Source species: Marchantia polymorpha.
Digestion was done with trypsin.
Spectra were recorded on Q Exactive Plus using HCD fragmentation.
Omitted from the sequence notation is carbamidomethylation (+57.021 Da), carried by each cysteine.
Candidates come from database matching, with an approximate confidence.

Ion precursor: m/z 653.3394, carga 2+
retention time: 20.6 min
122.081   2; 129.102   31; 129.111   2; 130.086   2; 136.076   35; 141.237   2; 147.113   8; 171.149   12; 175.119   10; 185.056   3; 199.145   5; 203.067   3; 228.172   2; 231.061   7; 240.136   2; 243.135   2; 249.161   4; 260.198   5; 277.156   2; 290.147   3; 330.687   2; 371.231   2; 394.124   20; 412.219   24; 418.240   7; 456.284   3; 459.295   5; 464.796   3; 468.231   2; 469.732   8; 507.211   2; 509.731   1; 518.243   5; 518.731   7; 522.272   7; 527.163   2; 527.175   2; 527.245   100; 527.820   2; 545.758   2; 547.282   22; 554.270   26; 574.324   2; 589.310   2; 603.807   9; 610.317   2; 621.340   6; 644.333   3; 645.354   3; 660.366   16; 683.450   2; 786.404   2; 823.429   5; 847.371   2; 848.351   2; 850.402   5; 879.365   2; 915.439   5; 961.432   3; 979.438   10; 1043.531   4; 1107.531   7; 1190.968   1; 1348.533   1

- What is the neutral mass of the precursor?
  In daltons, 1304.664, from (m/z − 1.00728) × 2.

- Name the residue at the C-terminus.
  Lysine, written K.

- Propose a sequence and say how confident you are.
  VVKEEM[Oxidation]DAQLK [near certain]

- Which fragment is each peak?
  - y1-H2O, 129.10
- y1-NH3, 130.09
- y1, 147.11
- a2, 171.15
- b2, 199.15
- y2, 260.20
- y3-NH3, 371.23
- b4, 456.28
- y4, 459.30
- y9-CH4SO++, 522.27
- y9-NH3++, 545.76
- y9++, 554.27
- y5, 574.32
- y10++, 603.81
- parent-CH4SO++, 621.34
- parent-H2O++, 644.33
- y7-CH4SO, 786.40
- y7, 850.40
- y8-CH4SO, 915.44
- y8-H2O, 961.43
- y8, 979.44
- y9, 1107.53

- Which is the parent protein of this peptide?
  glutamine--tRNA ligase (AXG93_1615s1570, A0A176VVR5), residues 175 to 185; the same sequence is also encoded elsewhere (other genes: 1).

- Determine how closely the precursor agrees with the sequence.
  Expected m/z 653.3396; deviation -0.3 ppm.

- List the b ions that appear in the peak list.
  b2 and b4.